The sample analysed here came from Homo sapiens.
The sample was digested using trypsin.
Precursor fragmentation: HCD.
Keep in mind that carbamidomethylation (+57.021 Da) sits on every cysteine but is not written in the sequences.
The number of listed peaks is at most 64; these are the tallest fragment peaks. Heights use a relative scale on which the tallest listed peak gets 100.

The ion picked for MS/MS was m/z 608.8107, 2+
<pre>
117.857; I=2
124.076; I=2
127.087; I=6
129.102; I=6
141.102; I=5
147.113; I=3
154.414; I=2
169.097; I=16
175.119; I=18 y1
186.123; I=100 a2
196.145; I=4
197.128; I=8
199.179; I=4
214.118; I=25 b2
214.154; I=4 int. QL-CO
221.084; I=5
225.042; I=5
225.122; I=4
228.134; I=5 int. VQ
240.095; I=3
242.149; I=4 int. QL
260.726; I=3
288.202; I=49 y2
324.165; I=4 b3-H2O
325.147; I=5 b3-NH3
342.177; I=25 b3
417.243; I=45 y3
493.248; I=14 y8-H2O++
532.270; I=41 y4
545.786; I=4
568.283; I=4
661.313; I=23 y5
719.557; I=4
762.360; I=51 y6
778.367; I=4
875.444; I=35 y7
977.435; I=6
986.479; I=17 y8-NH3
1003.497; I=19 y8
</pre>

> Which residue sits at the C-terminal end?
Arginine, R.

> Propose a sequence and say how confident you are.
NVQLTEN(+0.98)EIR
Probability correct: 99%

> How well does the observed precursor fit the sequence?
The m/z calculates to 608.8120, so the error is -2.2 ppm.

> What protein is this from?
Serine/threonine-protein phosphatase PP1-alpha catalytic subunit (PPP1CA, P62136), residues 27 to 36.

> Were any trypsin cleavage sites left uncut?
The peptide contains none.

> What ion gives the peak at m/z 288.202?
The ion y2 gives the peak at m/z 288.202; it corresponds to the last 2 residues (IR), charge 1+.